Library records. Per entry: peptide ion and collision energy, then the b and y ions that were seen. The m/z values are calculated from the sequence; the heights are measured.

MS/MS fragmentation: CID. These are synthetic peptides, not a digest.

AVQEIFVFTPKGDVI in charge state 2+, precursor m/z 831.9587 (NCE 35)
299.171: 16 [b_3]
346.197: 1 [y_3]
403.219: 3 [y_4]
428.214: 84 [b_4]
531.314: 29 [y_5]
541.298: 153 [b_5]
618.355: 13 [y_11²⁺]
628.366: 694 [y_6]
659.364: 34 [b_12²⁺]
688.366: 189 [b_6]
716.877: 96 [b_13²⁺]
729.414: 841 [y_7]
746.906: 77 [y_13²⁺]
766.411: 999 [b_14²⁺]
787.435: 455 [b_7]
796.440: 10 [y_14²⁺]
876.483: 567 [y_8]
934.503: 618 [b_8]
975.551: 263 [y_9]
1035.551: 440 [b_9]
1122.619: 396 [y_10]
1235.703: 41 [y_11]
1260.699: 10 [b_11]
1317.720: 5 [b_12]
1364.746: 22 [y_12]
1432.747: 100 [b_13]
1492.805: 5 [y_13]
1531.816: 44 [b_14]

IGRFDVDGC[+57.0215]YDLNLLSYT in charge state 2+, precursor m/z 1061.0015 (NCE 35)
327.214: 41 [b_3]
370.161: 50 [y_3]
474.282: 51 [b_4]
483.245: 151 [y_4]
589.309: 323 [b_5]
592.264: 63 [b_10²⁺]
596.329: 119 [y_5]
649.777: 45 [b_11²⁺]
688.378: 448 [b_6]
706.319: 182 [b_12²⁺]
710.372: 328 [y_6]
763.341: 485 [b_13²⁺]
803.405: 959 [b_7]
819.883: 825 [b_14²⁺]
823.456: 143 [y_7]
860.426: 204 [b_8]
876.425: 999 [b_15²⁺]
919.941: 961 [b_16²⁺]
938.483: 208 [y_8]
1001.472: 821 [b_17²⁺]
1004.459: 119 [y_17²⁺]
1020.457: 294 [b_9]
1101.546: 45 [y_9]
1183.520: 405 [b_10]
1261.577: 59 [y_10]
1298.547: 503 [b_11]
1318.598: 245 [y_11]
1411.631: 592 [b_12]
1433.625: 107 [y_12]
1525.674: 430 [b_13]
1532.694: 70 [y_13]
1638.758: 627 [b_14]
1647.721: 33 [y_14]
1751.842: 447 [b_15]
1794.789: 4 [y_15]
1838.874: 95 [b_16]

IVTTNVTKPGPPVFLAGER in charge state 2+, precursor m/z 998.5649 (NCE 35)
304.162: 1 [y_2]
314.207: 2 [b_3]
361.183: 2 [y_3]
415.255: 3 [b_4]
432.220: 6 [y_4]
477.785: 1 [b_9²⁺]
493.277: 10 [y_9²⁺]
529.298: 17 [b_5]
545.304: 5 [y_5]
554.822: 1 [b_11²⁺]
570.314: 2 [y_11²⁺]
603.348: 1 [b_12²⁺]
628.366: 46 [b_6]
634.362: 11 [y_12²⁺]
684.885: 10 [y_13²⁺]
692.373: 16 [y_6]
729.414: 24 [b_7]
734.420: 4 [y_14²⁺]
791.441: 14 [y_7]
818.477: 1 [b_16²⁺]
841.965: 21 [y_16²⁺]
846.988: 1 [b_17²⁺]
857.509: 28 [b_8]
888.494: 10 [y_8]
892.489: 52 [y_17²⁺]
942.023: 7 [y_18²⁺]
954.562: 11 [b_9]
985.547: 39 [y_9]
1011.583: 3 [b_10]
1042.568: 42 [y_10]
1139.621: 999 [y_11]
1205.689: 1 [b_12]
1267.716: 88 [y_12]
1304.757: 10 [b_13]
1368.763: 155 [y_13]
1451.826: 5 [b_14]
1467.832: 22 [y_14]
1564.910: 11 [b_15]
1581.875: 16 [y_15]
1635.947: 6 [b_16]
1692.968: 1 [b_17]
1783.970: 7 [y_17]
1822.011: 24 [b_18]